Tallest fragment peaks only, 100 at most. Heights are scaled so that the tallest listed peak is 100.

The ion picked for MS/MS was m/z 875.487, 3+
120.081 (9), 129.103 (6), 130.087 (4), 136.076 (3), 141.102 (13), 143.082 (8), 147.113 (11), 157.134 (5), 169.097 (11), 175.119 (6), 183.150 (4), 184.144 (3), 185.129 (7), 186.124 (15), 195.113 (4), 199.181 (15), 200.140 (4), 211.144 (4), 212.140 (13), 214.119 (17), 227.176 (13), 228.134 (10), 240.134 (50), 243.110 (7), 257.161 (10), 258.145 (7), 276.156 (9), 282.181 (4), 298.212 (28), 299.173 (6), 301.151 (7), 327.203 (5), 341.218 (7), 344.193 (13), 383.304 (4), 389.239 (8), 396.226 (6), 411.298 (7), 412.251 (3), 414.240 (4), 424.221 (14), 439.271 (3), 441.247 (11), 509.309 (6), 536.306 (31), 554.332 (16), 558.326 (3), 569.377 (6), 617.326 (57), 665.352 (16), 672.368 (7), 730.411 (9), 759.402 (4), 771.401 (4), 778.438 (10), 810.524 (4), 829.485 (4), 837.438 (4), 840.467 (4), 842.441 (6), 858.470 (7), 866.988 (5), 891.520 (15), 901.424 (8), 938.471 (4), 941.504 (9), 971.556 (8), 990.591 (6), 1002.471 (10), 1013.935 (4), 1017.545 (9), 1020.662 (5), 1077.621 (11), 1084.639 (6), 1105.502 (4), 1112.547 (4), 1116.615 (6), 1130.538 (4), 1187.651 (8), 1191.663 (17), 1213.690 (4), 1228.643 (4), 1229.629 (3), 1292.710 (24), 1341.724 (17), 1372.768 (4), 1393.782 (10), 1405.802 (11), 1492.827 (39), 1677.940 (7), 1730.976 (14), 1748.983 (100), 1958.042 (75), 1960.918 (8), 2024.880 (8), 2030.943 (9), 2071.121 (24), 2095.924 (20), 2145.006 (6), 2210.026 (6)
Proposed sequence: AAALNIIPSTTGAAK(cam)AVGMVIPSTQGK
Match probability: 0.90
Mods: carbamidomethylation on K15; Bonds covered: 14 of 26; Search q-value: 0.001; Protein: Glyceraldehyde-3-phosphate dehydrogenase, glycosomal (P22512); Position in protein: 216-242; Order not shown by the fragments: P8-A14, G18-M19, P22-G26
Interpreted peaks: 129.103 (y1-H2O), 130.087 (y1-NH3), 143.082 (b2), 147.113 (y1), 186.124 (a3), 214.119 (b3), 228.134 (int AVG), 299.173 (int ALN), 301.151 (int TGAA), 327.203 (b4), 341.218 (int LNI), 424.221 (b5-NH3), 441.247 (b5), 554.332 (b6), 617.326 (y6), 730.411 (y7), 829.485 (y8), 1017.545 (y10), 1116.615 (y11), 1187.651 (y12), 1372.768 (y13), 1958.042 (y20), 2071.121 (y21)

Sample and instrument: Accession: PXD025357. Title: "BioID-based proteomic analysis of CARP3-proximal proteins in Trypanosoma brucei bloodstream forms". Source organism: Trypanosoma brucei. Conditions of this sample: material: cells; time: bloodstream form. Digest: trypsin. MS used: Q Exactive. Multiply charged fragments may be listed at their singly charged m/z, since the data were charge-deconvoluted.